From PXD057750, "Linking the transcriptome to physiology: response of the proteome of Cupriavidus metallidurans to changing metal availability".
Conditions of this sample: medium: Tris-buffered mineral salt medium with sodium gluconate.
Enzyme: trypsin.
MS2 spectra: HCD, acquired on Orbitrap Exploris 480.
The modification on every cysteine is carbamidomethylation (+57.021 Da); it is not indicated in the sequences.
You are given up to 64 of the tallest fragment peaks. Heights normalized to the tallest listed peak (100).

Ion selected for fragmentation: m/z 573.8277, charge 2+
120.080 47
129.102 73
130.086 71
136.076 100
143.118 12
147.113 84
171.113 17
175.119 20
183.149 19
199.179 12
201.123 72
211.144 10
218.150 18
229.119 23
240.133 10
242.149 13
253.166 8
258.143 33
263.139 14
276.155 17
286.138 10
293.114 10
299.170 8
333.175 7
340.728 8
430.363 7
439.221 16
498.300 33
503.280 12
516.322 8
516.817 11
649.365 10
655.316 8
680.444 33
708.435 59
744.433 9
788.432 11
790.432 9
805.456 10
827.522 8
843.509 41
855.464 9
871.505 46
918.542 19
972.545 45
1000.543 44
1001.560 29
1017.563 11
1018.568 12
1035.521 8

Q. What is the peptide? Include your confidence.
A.
1. DLLRPIYEK	near certain, 99%

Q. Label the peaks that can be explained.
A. 136.076 imm(Y); 147.113 y1; 129.102 y1-H2O; 201.123 a2; 130.086 y1-NH3; 708.435 b6; 871.505 b7; 972.545 a8; 1000.543 b8; 843.509 a7; 498.300 b4; 258.143 y2-H2O; 680.444 a6; 229.119 b2; 183.149 internal PI-CO; 918.542 y7; 276.155 y2; 439.221 y3; 788.432 y6-NH3; 293.114 internal YE; 805.456 y6; 211.144 internal PI; 649.365 y5; 516.322 y8++

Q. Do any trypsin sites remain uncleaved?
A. No site was missed.

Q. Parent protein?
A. S-adenosylmethionine synthase (metK, Q1LS34), residues 348 to 356.